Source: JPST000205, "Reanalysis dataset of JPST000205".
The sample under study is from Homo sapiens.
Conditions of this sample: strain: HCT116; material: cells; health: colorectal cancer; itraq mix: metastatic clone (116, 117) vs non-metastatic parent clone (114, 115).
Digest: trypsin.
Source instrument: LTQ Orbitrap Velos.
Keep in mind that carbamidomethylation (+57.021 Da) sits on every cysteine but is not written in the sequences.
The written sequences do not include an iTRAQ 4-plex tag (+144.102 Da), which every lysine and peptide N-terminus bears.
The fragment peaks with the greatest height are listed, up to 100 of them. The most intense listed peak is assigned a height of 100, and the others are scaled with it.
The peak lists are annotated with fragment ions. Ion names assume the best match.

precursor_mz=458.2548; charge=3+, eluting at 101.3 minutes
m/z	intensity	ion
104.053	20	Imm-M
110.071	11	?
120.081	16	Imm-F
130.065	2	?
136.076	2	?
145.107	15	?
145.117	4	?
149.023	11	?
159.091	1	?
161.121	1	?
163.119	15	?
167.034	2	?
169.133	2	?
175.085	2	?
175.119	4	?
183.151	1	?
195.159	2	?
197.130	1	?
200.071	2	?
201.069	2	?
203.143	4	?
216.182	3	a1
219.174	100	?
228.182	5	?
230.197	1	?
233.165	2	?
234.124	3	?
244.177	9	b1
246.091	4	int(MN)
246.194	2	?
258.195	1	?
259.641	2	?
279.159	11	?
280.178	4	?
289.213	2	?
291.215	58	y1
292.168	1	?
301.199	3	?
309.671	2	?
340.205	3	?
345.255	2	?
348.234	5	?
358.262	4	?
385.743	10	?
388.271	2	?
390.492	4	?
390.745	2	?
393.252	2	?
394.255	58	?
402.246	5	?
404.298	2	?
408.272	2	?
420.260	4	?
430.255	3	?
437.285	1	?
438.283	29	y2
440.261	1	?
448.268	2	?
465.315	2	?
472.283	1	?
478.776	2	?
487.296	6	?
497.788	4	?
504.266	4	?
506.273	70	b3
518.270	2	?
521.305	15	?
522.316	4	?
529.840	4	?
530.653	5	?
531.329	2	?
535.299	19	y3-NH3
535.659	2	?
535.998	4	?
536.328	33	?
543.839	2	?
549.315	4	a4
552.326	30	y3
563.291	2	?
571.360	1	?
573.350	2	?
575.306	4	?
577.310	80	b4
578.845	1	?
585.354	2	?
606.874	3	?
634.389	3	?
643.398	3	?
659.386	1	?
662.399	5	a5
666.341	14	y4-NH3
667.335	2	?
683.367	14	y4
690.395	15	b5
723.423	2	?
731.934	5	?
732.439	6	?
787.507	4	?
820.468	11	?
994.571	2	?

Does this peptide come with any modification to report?
Modifications to report: none.

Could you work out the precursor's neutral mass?
First m/z − 1.00728, then × 3: 1371.743 Da.

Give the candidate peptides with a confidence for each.
VFDAIMNFK (confidence 0.99)